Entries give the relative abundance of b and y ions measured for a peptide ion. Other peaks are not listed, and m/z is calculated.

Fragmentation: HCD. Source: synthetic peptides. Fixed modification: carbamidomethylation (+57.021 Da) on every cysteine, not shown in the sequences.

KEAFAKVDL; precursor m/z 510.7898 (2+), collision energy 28
	132.10 : 138 <y1>
	247.13 : 720 <y2>
	258.14 : 180 <b2>
	329.18 : 146 <b3>
	338.19 : 29 <b6^2+>
	346.20 : 92 <y3>
	346.70 : 17 <y6^2+>
	387.73 : 268 <b7^2+>
	445.24 : 999 <b8^2+>
	474.29 : 294 <y4>
	476.25 : 122 <b4>
	545.33 : 347 <y5>
	547.29 : 369 <b5>
	675.38 : 452 <b6>
	692.40 : 299 <y6>
	763.43 : 999 <y7>
	774.45 : 436 <b7>
	889.48 : 83 <b8>
	892.48 : 807 <y8>

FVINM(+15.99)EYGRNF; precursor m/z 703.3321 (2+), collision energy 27
	166.09 : 36 <y1>
	247.14 : 999 <b2>
	280.13 : 52 <y2>
	360.23 : 107 <b3>
	436.23 : 69 <y3>
	466.70 : 64 <y7^2+>
	474.27 : 54 <b4>
	493.25 : 427 <y4>
	523.72 : 172 <y8^2+>
	563.77 : 23 <b9^2+>
	580.26 : 211 <y9^2+>
	620.79 : 44 <b10^2+>
	629.80 : 41 <y10^2+>
	656.32 : 427 <y5>
	750.35 : 23 <b6>
	785.36 : 403 <y6>
	913.41 : 12 <b7>
	932.39 : 311 <y7>
	1046.44 : 813 <y8>
	1126.54 : 46 <b9>
	1159.52 : 588 <y9>
	1240.58 : 12 <b10>
	1258.59 : 38 <y10>

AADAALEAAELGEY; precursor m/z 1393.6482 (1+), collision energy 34
	143.08 : 179 <b2>
	182.08 : 43 <y1>
	258.11 : 823 <b3>
	329.15 : 868 <b4>
	368.15 : 24 <y3>
	400.18 : 999 <b5>
	481.23 : 27 <y4>
	513.27 : 506 <b6>
	642.31 : 727 <b7>
	681.31 : 30 <y6>
	713.35 : 615 <b8>
	784.38 : 225 <b9>
	913.43 : 82 <b10>

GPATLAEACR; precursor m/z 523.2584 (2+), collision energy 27
	155.08 : 314 <b2>
	175.12 : 52 <y1>
	226.12 : 229 <b3>
	327.17 : 185 <b4>
	335.15 : 39 <y2>
	406.19 : 154 <y3>
	440.25 : 89 <b5>
	494.75 : 86 <y9^2+>
	535.23 : 306 <y4>
	606.27 : 999 <y5>
	719.35 : 656 <y6>
	820.40 : 723 <y7>
	891.44 : 301 <y8>

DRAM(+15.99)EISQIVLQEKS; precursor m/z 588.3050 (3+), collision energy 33
	106.05 : 170 <y1>
	234.14 : 202 <y2>
	245.61 : 52 <b4^2+>
	272.14 : 39 <b2>
	302.67 : 23 <y5^2+>
	310.13 : 144 <b5^2+>
	343.17 : 38 <b3>
	363.19 : 180 <y3>
	366.67 : 131 <b6^2+>
	410.19 : 209 <b7^2+>
	474.22 : 238 <b8^2+>
	490.21 : 222 <b4>
	491.25 : 220 <y4>
	530.76 : 84 <b9^2+>
	604.33 : 599 <y5>
	619.25 : 999 <b5>
	703.40 : 595 <y6>
	732.33 : 415 <b6>
	816.48 : 256 <y7>
	819.37 : 146 <b7>
	944.54 : 65 <y8>
	947.43 : 754 <b8>
	1031.57 : 125 <y9>
	1060.51 : 175 <b9>
	1159.58 : 55 <b10>

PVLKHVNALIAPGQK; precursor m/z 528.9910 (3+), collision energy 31
	147.11 : 187 <y1>
	197.13 : 335 <b2>
	215.13 : 27 <y4^2+>
	275.17 : 50 <y2>
	288.19 : 18 <b5^2+>
	310.21 : 55 <b3>
	332.19 : 77 <y3>
	337.72 : 100 <b6^2+>
	363.73 : 17 <y7^2+>
	394.74 : 116 <b7^2+>
	429.25 : 999 <y4>
	430.26 : 604 <b8^2+>
	438.31 : 38 <b4>
	486.80 : 495 <b9^2+>
	500.28 : 634 <y5>
	543.35 : 115 <b10^2+>
	574.33 : 240 <y11^2+>
	578.86 : 95 <b11^2+>
	613.37 : 566 <y6>
	638.38 : 114 <y12^2+>
	674.43 : 55 <b6>
	694.92 : 420 <y13^2+>
	726.45 : 185 <y7>
	744.46 : 268 <y14^2+>
	797.49 : 193 <y8>
	859.51 : 82 <b8>
	911.53 : 172 <y9>
	972.60 : 67 <b9>
	1010.60 : 66 <y10>
	1147.66 : 34 <y11>

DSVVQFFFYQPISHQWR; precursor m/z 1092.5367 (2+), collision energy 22
	676.33 : 444 <b6>
	713.35 : 395 <y5>
	823.40 : 253 <b7>
	828.41 : 301 <y12^2+>
	892.44 : 368 <y13^2+>
	923.48 : 999 <y7>
	970.47 : 216 <b8>
	1035.02 : 595 <y16^2+>
	1051.54 : 689 <y8>
	1214.61 : 405 <y9>
	1261.59 : 355 <b10>
	1361.67 : 365 <y10>
	1655.81 : 270 <y12>